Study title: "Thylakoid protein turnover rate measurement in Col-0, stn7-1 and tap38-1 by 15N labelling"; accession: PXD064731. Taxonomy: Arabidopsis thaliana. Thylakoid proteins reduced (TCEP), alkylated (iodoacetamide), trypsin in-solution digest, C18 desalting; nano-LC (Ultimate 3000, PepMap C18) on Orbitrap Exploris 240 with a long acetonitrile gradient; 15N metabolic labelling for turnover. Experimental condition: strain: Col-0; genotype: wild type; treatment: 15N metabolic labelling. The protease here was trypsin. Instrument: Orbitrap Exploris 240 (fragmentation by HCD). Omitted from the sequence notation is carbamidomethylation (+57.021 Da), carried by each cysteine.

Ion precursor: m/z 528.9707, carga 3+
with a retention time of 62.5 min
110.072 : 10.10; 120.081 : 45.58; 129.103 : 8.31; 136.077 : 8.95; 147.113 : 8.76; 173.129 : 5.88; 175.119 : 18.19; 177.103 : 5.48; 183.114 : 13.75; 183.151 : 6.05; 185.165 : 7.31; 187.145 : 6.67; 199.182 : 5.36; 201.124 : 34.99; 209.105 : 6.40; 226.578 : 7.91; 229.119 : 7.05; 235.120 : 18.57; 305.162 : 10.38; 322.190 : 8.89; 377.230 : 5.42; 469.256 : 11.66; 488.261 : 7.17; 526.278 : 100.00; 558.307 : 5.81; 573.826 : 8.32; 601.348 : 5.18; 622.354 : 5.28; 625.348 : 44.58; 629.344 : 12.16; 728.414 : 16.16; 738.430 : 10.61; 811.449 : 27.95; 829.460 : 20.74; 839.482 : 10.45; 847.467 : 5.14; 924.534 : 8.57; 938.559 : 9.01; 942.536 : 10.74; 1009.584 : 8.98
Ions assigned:
- y1, 175.119
- y2, 322.190
- y3, 469.256
- y4, 526.278
- y5, 625.348
- y6, 738.430
- y7, 839.482
- y9, 1009.584
- y10^2+, 573.826
- y11^2+, 622.354
- b2, 229.119
- b8, 847.467
- y2-NH3, 305.162
- b5-H2O, 558.307
- b6-H2O, 629.344
- b8-H2O, 829.460
- b9-H2O, 942.536
- a2, 201.124
- int. HA, 209.105
- int. PH, 235.120
- imm. H, 110.072
- imm. F, 120.081
Peptide: EVLPHAVTLVGFFR (high, 99%)
Explained intensity: 72%; Bond coverage: 11 of 13; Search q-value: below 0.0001; Order not fixed by the main ion series: E1-V2, A6-V7